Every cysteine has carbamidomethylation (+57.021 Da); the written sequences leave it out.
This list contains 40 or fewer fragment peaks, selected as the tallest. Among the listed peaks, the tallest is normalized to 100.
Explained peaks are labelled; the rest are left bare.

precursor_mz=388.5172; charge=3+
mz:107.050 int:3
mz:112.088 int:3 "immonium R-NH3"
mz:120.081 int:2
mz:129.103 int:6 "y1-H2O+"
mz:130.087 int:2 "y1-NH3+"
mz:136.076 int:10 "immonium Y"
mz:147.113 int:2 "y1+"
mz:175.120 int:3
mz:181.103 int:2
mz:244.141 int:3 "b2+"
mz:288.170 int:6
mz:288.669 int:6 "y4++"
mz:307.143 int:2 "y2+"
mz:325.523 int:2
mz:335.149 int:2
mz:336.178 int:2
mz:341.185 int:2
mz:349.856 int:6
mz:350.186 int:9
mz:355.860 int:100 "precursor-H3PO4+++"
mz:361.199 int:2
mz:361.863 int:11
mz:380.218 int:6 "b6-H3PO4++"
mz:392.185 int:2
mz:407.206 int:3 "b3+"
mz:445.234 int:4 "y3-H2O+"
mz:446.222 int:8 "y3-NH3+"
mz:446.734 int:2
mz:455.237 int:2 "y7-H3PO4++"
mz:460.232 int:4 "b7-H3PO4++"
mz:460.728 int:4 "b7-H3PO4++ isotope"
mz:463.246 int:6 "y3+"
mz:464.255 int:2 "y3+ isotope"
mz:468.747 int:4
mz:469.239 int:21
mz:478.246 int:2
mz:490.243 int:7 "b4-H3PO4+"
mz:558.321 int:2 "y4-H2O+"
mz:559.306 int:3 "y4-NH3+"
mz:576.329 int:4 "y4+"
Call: RSYT[+79.9663]IRCK [0.95]
Modified residues: phosphorylation on T4; Bonds covered: 6 of 7; Protein: Sperm protamine P1 (Prm1, P02319); Protein positions: 42-49; Observed mass: 1162.530 Da; Order not fixed by the main ion series: R1-S2

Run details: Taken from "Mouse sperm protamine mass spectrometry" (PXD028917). Source species: Mus musculus. Cleaved with Lys-C. Acquisition was done on Q Exactive.